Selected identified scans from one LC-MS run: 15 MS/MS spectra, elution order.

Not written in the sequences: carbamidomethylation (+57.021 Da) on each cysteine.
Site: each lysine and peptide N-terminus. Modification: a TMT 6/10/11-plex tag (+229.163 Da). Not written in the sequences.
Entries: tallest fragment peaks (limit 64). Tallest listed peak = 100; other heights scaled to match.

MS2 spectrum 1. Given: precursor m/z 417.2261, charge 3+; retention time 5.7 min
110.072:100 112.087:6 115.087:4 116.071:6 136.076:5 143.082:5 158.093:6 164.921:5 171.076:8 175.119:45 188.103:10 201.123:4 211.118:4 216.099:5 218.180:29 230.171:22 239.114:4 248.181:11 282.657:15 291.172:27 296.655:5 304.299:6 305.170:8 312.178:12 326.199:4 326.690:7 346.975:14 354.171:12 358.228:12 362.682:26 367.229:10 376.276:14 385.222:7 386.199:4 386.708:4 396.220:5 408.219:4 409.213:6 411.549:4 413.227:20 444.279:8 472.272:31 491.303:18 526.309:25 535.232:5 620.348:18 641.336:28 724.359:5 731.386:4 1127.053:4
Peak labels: 110.072 (immonium H) | 112.087 (immonium R-NH3) | 158.093 (y1-NH3+) | 175.119 (y1+) | 211.118 (int TH-CO) | 230.171 (cleaved tag) | 239.114 (int TH) | 296.655 (b3-NH3++) | 305.170 (b3++) | 312.178 (y2+) | 354.171 (b4-NH3++) | 358.228 (b1+) | 362.682 (b4++) | 411.549 (precursor-NH3+++) | 413.227 (y3+) | 444.279 (a2+) | 472.272 (b2+) | 526.309 (y4+) | 641.336 (y5+) | 724.359 (b4+)
Top candidate: QNHDLTHR
How sure: 0.99
Modifications: only the fixed ones; Source protein: Ashwin (Q5RJT0); Residues: 173-180; Residues whose order the peaks leave open: none

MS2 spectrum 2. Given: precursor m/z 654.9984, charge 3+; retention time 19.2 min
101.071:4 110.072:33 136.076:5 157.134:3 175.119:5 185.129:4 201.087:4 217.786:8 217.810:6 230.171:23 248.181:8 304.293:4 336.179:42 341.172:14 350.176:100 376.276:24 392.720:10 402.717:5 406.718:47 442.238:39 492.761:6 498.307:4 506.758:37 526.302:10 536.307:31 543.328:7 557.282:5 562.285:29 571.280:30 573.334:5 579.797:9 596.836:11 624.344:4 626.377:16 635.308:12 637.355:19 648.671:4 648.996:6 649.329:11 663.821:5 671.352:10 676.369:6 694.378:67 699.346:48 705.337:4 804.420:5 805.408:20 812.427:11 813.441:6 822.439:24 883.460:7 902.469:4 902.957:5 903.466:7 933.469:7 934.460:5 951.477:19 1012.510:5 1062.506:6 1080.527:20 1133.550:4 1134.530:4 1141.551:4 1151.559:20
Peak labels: 101.071 (immonium Q) | 110.072 (immonium H) | 157.134 (int LA-CO) | 185.129 (int LA) | 201.087 (int AE) | 230.171 (cleaved tag) | 341.172 (b5-H2O++) | 350.176 (b5++) | 376.276 (y1+) | 402.717 (y5-H2O++) | 406.718 (b6++) | 442.238 (b7++) | 506.758 (b8++) | 536.307 (y2+) | 562.285 (b4+) | 571.280 (b9++) | 635.308 (b10++) | 637.355 (y3+) | 648.996 (precursor-H2O+++) | 649.329 (precursor-NH3+++) | 663.821 (b11++) | 671.352 (a5+) | 676.369 (y4-H2O+) | 694.378 (y4+) | 699.346 (b5+) | 705.337 (b12-H2O++) | 804.420 (y5-H2O+) | 805.408 (y5-NH3+) | 812.427 (b6+) | 822.439 (y5+) | 883.460 (b7+) | 933.469 (y6-H2O+) | 934.460 (y6-NH3+) | 951.477 (y6+) | 1012.510 (b8+) | 1062.506 (y7-H2O+) | 1080.527 (y7+) | 1133.550 (y8-H2O+) | 1134.530 (y8-NH3+) | 1141.551 (b9+) | 1151.559 (y8+)
Top candidate: MGGSHLAEEQGTCK
How sure: 0.99
Modifications: only the fixed ones; Source protein: Longevity assurance homolog 5 (S. cerevisiae) (Predicted), isoform CRA_a (Cers5, A6KCH5); Residues: 419-432; Residues whose order the peaks leave open: M1-S4

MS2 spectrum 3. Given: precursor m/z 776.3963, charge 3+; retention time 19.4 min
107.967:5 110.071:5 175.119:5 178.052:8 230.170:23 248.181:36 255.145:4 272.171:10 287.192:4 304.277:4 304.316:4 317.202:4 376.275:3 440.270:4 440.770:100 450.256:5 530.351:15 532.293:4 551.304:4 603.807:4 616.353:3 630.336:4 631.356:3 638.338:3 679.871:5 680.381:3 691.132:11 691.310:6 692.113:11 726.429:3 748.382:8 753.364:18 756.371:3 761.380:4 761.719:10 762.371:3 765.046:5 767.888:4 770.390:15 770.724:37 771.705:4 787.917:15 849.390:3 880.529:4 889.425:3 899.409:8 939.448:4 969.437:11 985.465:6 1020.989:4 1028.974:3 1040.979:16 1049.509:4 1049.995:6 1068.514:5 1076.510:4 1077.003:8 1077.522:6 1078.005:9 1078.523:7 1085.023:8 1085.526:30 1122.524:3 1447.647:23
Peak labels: 110.071 (immonium H) | 230.170 (cleaved tag) | 287.192 (b1+) | 376.275 (y1+) | 440.770 (y6++) | 450.256 (b2+) | 530.351 (y3+) | 551.304 (b3+) | 630.336 (y9++) | 638.338 (b4+) | 679.871 (y10++) | 753.364 (b5+) | 770.390 (precursor-H2O+++) | 770.724 (precursor-NH3+++) | 787.917 (y12++) | 880.529 (y6+) | 899.409 (b14++) | 939.448 (y15++) | 969.437 (b7+) | 1020.989 (y16++) | 1068.514 (b8+) | 1447.647 (b11+)
Top candidate: GYTSDSEVYTDHGRPGK
How sure: 0.99
Modifications: only the fixed ones; Source protein: Golgi brefeldin A resistant guanine nucleotide exchange factor 1 (Gbf1, F1M8X9); Residues: 1316-1332; Residues whose order the peaks leave open: S6-E7, Y9-D11, H12-R14, P15-G16

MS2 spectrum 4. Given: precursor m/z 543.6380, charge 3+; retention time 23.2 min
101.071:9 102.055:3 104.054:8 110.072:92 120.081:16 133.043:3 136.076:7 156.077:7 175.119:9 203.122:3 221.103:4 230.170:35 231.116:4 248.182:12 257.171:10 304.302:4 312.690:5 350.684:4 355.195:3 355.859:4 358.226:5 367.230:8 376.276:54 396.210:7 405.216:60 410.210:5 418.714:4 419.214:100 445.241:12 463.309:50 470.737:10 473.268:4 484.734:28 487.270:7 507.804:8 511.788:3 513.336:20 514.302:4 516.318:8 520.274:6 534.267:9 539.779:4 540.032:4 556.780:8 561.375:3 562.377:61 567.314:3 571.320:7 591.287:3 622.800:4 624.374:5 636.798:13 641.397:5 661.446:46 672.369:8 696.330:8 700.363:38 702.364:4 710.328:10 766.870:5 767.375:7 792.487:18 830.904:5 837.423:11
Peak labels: 102.055 (immonium E) | 104.054 (immonium M) | 110.072 (immonium H) | 120.081 (immonium F) | 203.122 (int MV-CO) | 230.170 (cleaved tag) | 231.116 (int MV) | 350.684 (b4++) | 367.230 (b1+) | 376.276 (y1+) | 410.210 (b5-H2O++) | 419.214 (b5++) | 463.309 (y2+) | 484.734 (b6++) | 514.302 (b2+) | 534.267 (b7++) | 562.377 (y3+) | 571.320 (b3+) | 661.446 (y4+) | 672.369 (a4+) | 700.363 (b4+) | 792.487 (y5+) | 837.423 (b5+)
Top candidate: HFGEHMVVSK
How sure: 0.99
Modifications: only the fixed ones; Source protein: Myb-binding protein 1A (Mybbp1a, O35821); Residues: 330-339; Residues whose order the peaks leave open: none

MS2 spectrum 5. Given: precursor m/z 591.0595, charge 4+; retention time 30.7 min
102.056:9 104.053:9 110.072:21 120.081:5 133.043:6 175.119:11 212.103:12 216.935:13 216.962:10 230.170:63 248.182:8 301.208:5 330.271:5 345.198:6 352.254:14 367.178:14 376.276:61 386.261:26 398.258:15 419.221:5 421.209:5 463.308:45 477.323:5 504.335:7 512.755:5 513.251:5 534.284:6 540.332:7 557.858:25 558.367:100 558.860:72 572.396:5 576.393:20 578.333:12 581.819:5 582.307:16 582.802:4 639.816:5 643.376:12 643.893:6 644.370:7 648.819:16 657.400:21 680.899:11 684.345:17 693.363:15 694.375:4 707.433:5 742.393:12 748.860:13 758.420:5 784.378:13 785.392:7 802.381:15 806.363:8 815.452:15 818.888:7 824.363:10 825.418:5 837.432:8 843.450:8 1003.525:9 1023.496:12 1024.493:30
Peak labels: 102.056 (immonium E) | 104.053 (immonium M) | 110.072 (immonium H) | 230.170 (cleaved tag) | 376.276 (y1+) | 463.308 (y2+) | 576.393 (y3+) | 582.307 (b9-H2O++) | 582.802 (b9-NH3++) | 639.816 (b10-H2O++) | 648.819 (b10++) | 684.345 (b11++) | 707.433 (b4+) | 748.860 (b12++) | 784.378 (b13++) | 818.888 (b14-H2O++)
Top candidate: LVHQNSASDDAEASMISK
How sure: 0.90
Modifications: only the fixed ones; Source protein: Cullin-1 (Cul1, A0A8I5Y0H0); Residues: 474-491; Residues whose order the peaks leave open: L1-Q4, N5-D10, S14-M15

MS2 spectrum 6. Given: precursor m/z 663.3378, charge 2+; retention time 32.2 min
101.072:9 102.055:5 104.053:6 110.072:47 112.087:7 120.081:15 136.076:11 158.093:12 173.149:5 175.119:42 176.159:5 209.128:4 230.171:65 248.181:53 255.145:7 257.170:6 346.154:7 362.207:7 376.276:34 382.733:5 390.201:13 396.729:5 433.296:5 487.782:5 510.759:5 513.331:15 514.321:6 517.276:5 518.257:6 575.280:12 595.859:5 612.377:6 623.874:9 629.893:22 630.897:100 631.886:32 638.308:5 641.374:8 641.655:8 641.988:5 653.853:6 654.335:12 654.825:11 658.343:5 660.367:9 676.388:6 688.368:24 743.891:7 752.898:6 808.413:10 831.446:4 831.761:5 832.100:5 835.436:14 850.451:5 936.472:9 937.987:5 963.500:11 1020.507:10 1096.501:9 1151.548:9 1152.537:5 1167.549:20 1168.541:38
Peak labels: 101.072 (immonium Q) | 104.053 (immonium M) | 112.087 (immonium R-NH3) | 120.081 (immonium F) | 158.093 (y1-NH3+) | 175.119 (y1+) | 230.171 (cleaved tag) | 346.154 (y3-NH3+) | 362.207 (a1+) | 390.201 (b1+) | 518.257 (b2+) | 575.280 (b3+) | 638.308 (y5+) | 654.335 (precursor-H2O++) | 654.825 (precursor-NH3++) | 660.367 (a4+) | 688.368 (b4+) | 808.413 (y7+) | 835.436 (b5+) | 936.472 (y8+) | 963.500 (b6+) | 1020.507 (b7+) | 1151.548 (b8+)
Top candidate: CQGIFQGMR
How sure: 0.99
Modifications: only the fixed ones; Source protein: Immunoglobulin superfamily member 1 (Igsf1, Q925N6); Residues: 879-887; Residues whose order the peaks leave open: none

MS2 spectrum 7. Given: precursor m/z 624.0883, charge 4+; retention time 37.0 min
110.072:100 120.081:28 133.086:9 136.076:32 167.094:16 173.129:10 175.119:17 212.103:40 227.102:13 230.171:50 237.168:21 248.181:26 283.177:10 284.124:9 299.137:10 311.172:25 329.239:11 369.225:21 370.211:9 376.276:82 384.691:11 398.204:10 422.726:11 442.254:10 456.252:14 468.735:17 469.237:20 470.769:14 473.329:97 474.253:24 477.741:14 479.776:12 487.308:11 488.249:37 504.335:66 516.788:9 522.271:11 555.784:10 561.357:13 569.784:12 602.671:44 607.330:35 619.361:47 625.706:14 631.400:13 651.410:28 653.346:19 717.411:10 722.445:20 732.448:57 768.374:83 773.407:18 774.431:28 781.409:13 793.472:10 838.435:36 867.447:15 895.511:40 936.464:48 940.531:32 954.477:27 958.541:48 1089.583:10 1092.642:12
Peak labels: 230.171 (cleaved tag) | 237.168 (y2++) | 299.137 (int SPN) | 311.172 (int PNV) | 376.276 (y1+) | 398.204 (int SPNV) | 470.769 (y7-H2O++) | 473.329 (y2+) | 479.776 (y7++) | 631.400 (y4+) | 653.346 (b5+) | 732.448 (y5+) | 768.374 (b6+) | 867.447 (b7+) | 936.464 (b8-H2O+) | 940.531 (y7-H2O+) | 954.477 (b8+) | 958.541 (y7+)
Top candidate: GPPGDDVSIASPNVPETGTPK
How sure: 0.90
Modifications: only the fixed ones; Source protein: HBS1-like protein (Hbs1l, Q6AXM7); Residues: 189-209; Residues whose order the peaks leave open: G1-D5, I9-V14, P15-E16, G18-T19
Looks chimeric with: SM[Oxidation]GFIGHYLDQK (3+, m/z 624.00): 504.335 (y2+) | 619.361 (y3+) | 781.409 (b5+) | 838.435 (b6+) | 895.511 (y5+)

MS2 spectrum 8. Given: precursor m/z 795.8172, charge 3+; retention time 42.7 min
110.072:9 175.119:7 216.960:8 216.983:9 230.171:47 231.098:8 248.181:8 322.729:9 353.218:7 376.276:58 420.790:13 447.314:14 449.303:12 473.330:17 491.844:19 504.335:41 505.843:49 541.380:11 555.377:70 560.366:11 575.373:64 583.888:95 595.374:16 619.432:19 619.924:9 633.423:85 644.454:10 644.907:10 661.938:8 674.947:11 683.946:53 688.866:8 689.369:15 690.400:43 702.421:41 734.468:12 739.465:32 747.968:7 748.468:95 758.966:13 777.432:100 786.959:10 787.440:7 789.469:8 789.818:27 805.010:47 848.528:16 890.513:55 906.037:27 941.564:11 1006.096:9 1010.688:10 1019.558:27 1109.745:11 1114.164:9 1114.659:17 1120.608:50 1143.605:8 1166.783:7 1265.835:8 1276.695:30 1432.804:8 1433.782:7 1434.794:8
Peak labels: 230.171 (cleaved tag) | 231.098 (int TE) | 322.729 (b2++) | 376.276 (y1+) | 420.790 (b4++) | 449.303 (b5++) | 504.335 (y2+) | 505.843 (b6++) | 555.377 (b7++) | 575.373 (y3+) | 583.888 (b8++) | 633.423 (b9++) | 644.454 (b2+) | 674.947 (b10-H2O++) | 683.946 (b10++) | 690.400 (y4+) | 739.465 (b11-H2O++) | 748.468 (b11++) | 777.432 (y5+) | 789.818 (precursor-H2O+++) | 805.010 (b12++) | 848.528 (b13++) | 890.513 (y6+) | 906.037 (b14++) | 941.564 (b15++) | 1019.558 (y7+) | 1109.745 (b7+) | 1120.608 (y8+) | 1265.835 (b9+) | 1276.695 (y10+)
Top candidate: GKPVGLVGVTELSDAQK
How sure: 0.99
Modifications: only the fixed ones; Source protein: SURP and G-patch domain-containing protein 1 (Sugp1, Q68FU8); Residues: 425-441; Residues whose order the peaks leave open: G1-K2, P3-V4

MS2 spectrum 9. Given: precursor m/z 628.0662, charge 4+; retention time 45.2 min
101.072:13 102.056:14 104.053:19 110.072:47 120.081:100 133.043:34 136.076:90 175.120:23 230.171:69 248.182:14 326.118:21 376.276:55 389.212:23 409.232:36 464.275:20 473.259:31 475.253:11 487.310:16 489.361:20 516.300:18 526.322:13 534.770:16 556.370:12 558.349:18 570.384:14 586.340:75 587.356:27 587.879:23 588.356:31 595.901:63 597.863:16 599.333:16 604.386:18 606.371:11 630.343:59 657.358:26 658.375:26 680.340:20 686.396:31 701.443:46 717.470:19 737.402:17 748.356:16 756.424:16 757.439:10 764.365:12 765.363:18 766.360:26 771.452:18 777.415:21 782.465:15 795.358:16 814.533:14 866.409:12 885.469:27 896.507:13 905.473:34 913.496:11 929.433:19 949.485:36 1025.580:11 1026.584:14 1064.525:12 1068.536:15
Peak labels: 101.072 (immonium Q) | 102.056 (immonium E) | 110.072 (immonium H) | 120.081 (immonium F) | 133.043 (immonium C(cam)) | 175.120 (y1+) | 230.171 (cleaved tag) | 409.232 (y3+) | 473.259 (b2+) | 475.253 (y8++) | 558.349 (a3+) | 586.340 (b3+) | 737.402 (y6+) | 782.465 (b5+) | 896.507 (b6+) | 949.485 (y8+) | 1025.580 (b7-H2O+) | 1026.584 (b7-H2O+ M+1) | 1064.525 (y9+)
Top candidate: ENLPVNFELCDPDSQLPHR
How sure: 0.99
Modifications: only the fixed ones; Source protein: Interferon-induced, double-stranded RNA-activated protein kinase (Eif2ak2, Q63184); Residues: 107-125; Residues whose order the peaks leave open: E1-N2, P4-V5, F7-C10, P12-D13, S14-L16, P17-H18

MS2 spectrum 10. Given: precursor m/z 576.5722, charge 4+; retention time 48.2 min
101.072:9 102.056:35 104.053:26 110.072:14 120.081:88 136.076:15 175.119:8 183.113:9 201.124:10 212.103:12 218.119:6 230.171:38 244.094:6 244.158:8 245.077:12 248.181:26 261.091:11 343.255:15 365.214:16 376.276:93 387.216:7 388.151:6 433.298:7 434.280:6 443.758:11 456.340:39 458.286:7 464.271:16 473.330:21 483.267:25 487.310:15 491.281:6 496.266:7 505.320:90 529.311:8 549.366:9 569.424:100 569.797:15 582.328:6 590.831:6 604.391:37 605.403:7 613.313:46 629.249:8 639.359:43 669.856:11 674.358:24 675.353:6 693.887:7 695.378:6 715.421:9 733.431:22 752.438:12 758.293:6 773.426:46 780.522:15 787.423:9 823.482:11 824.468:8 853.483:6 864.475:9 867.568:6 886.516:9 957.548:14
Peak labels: 101.072 (immonium Q) | 102.056 (immonium E) | 104.053 (immonium M) | 230.171 (cleaved tag) | 244.158 (y2-H2O++) | 343.255 (b1+) | 376.276 (y1+) | 456.340 (b2+) | 487.310 (y2-H2O+) | 505.320 (y2+) | 569.424 (b3+) | 604.391 (y3+) | 675.353 (y9++) | 715.421 (y4-H2O+) | 733.431 (y4+) | 780.522 (b5+) | 864.475 (y5+)
Top candidate: ILLPNSSQDELMEVEK
How sure: 0.99
Modifications: only the fixed ones; Source protein: Serine/arginine repetitive matrix 2 (Srrm2, A0A8I6A2Y2); Residues: 1190-1205; Residues whose order the peaks leave open: P4-N5, Q8-L11

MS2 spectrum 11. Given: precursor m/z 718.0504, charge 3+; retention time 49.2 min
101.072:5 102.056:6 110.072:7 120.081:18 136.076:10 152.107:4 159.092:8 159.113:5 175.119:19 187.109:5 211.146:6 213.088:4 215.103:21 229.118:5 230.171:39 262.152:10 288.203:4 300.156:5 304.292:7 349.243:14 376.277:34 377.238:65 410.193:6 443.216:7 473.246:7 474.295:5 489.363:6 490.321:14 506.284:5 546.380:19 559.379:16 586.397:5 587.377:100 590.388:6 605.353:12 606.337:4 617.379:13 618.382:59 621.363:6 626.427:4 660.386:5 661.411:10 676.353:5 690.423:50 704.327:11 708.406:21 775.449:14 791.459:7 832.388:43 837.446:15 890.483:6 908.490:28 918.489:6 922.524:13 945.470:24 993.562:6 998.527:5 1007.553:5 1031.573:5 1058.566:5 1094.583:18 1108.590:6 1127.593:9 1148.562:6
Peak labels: 101.072 (immonium Q) | 102.056 (immonium E) | 136.076 (immonium Y) | 175.119 (y1+) | 230.171 (cleaved tag) | 288.203 (y2+) | 300.156 (int VAE) | 704.327 (b4+) | 708.406 (y6+) | 832.388 (b5+) | 837.446 (y7+) | 890.483 (y8-H2O+) | 908.490 (y8+) | 945.470 (b6+) | 1007.553 (y9+) | 1058.566 (b7+) | 1094.583 (y10+)
Top candidate: EETDQLLSVAEGSYLIR
How sure: 0.99
Modifications: only the fixed ones; Residues whose order the peaks leave open: E1-D4, G12-L15

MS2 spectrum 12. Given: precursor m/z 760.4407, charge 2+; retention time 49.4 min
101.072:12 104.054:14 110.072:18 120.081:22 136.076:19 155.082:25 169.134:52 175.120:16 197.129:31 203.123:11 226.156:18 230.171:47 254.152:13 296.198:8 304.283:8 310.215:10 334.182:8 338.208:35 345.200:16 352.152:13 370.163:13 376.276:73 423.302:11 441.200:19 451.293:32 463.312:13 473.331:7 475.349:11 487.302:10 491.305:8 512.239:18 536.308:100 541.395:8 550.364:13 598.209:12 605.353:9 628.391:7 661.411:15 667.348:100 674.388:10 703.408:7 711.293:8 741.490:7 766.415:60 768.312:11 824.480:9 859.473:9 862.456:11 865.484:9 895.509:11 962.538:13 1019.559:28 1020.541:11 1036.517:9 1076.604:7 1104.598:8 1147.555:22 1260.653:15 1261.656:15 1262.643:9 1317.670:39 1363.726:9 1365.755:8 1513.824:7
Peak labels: 101.072 (immonium Q) | 136.076 (immonium Y) | 175.120 (y1+) | 230.171 (cleaved tag) | 345.200 (b1+) | 487.302 (y4+) | 628.391 (b4+) | 1076.604 (y9+)
Top candidate: DVALLYEALQR
How sure: 0.90
Modifications: only the fixed ones; Source protein: Exocyst complex component 3-like 2 (Exoc3l2, A0ABK0LK26); Residues: 240-250; Residues whose order the peaks leave open: A3-L4, L5-E7, A8-Q10

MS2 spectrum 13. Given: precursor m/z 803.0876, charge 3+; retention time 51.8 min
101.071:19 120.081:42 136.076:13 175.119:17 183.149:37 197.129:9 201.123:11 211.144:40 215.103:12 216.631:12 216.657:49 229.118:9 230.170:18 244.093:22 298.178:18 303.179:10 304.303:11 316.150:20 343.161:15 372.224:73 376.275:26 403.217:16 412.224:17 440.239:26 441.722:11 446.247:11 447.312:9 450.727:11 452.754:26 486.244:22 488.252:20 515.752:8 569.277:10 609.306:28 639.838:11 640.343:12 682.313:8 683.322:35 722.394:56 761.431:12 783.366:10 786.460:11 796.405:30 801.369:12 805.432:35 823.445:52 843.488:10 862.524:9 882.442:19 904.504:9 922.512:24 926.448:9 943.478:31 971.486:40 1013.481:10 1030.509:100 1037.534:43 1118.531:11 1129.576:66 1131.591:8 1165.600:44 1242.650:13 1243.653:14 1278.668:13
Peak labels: 101.071 (immonium Q) | 120.081 (immonium F) | 136.076 (immonium Y) | 175.119 (y1+) | 201.123 (int TV) | 215.103 (int VD) | 230.170 (cleaved tag) | 244.093 (int DQ) | 303.179 (y2+) | 316.150 (int TVD) | 343.161 (int VDQ) | 440.239 (y3+) | 446.247 (b2+) | 515.752 (y8++) | 569.277 (y4+) | 609.306 (b3+) | 683.322 (y5+) | 722.394 (b4+) | 796.405 (y6+) | 805.432 (b5-H2O+) | 823.445 (b5+) | 904.504 (b6-H2O+) | 922.512 (b6+) | 926.448 (y7-NH3+) | 943.478 (y7+) | 1013.481 (y8-NH3+) | 1030.509 (y8+) | 1037.534 (b7+) | 1129.576 (y9+) | 1165.600 (b8+) | 1242.650 (y10+) | 1243.653 (y10+ M+1) | 1278.668 (b9+)
Top candidate: TDYLTVDQLVSFLNEHQR
How sure: 0.99
Modifications: only the fixed ones; Residues whose order the peaks leave open: T1-D2

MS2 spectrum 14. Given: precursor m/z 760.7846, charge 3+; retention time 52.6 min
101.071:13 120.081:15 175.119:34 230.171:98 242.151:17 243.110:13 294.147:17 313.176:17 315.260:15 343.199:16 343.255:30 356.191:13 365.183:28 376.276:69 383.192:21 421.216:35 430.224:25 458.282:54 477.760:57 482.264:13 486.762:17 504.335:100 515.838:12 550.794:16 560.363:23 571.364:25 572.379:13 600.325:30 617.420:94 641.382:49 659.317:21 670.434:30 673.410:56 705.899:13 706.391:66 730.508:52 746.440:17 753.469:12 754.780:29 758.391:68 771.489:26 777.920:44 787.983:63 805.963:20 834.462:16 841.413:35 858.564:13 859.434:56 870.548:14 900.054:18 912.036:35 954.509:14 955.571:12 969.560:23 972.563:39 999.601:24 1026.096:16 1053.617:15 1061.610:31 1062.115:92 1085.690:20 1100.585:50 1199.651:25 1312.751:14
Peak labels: 120.081 (immonium F) | 175.119 (y1+) | 230.171 (cleaved tag) | 315.260 (a1+) | 343.255 (b1+) | 458.282 (b2+) | 571.364 (b3+) | 641.382 (y9++) | 670.434 (b4+) | 705.899 (y10++) | 706.391 (y6+) | 746.440 (y11-H2O++) | 753.469 (b5-H2O+) | 754.780 (precursor-H2O+++) | 771.489 (b5+) | 787.983 (b10++) | 805.963 (y12++) | 870.548 (b6+) | 912.036 (y14++) | 969.560 (y15++) | 999.601 (b7+) | 1053.617 (b15++)
Top candidate: LDLVTVEAFKPIFSSR
How sure: 0.99
Modifications: only the fixed ones; Residues whose order the peaks leave open: A8-K10, P11-S15

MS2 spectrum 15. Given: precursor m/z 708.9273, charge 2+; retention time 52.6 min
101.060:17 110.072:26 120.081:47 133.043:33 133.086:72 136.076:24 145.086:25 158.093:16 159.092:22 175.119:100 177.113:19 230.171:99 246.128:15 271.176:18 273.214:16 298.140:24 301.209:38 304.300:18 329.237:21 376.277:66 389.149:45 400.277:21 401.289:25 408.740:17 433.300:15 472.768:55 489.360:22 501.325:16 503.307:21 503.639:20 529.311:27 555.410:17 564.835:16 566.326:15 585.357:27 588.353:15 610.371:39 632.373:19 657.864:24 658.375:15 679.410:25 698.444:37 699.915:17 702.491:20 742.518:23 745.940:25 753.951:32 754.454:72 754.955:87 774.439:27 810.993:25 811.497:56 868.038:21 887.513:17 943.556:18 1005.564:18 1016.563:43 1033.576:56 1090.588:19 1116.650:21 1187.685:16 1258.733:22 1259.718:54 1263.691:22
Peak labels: 158.093 (y1-NH3+) | 159.092 (immonium W) | 175.119 (y1+) | 230.171 (cleaved tag) | 271.176 (y2-NH3+) | 273.214 (a1+) | 301.209 (b1+) | 400.277 (b2+) | 401.289 (y3+) | 501.325 (b3+) | 588.353 (b4+) | 699.915 (precursor-H2O++) | 774.439 (b5+) | 887.513 (b6+) | 1016.563 (b7+) | 1116.650 (y9+)
Top candidate: AVTSWLEILR
How sure: 0.99
Modifications: only the fixed ones; Source protein: Protein DPCD (Dpcd, Q6AYM4); Residues: 2-11; Residues whose order the peaks leave open: none

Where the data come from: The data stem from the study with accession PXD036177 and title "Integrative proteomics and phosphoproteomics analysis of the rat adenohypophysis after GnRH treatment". Biological source: Rattus norvegicus. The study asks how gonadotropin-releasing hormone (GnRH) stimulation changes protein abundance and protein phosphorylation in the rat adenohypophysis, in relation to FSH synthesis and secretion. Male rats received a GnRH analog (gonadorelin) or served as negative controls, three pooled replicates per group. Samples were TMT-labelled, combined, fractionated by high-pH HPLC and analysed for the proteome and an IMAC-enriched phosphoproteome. Conditions of this sample: material: adenohypophysis; multiplexed conditions: negative control and GnRH (gonadorelin) treated. Peptides were generated by digestion with trypsin. Run on Q Exactive HF, fragmented with HCD.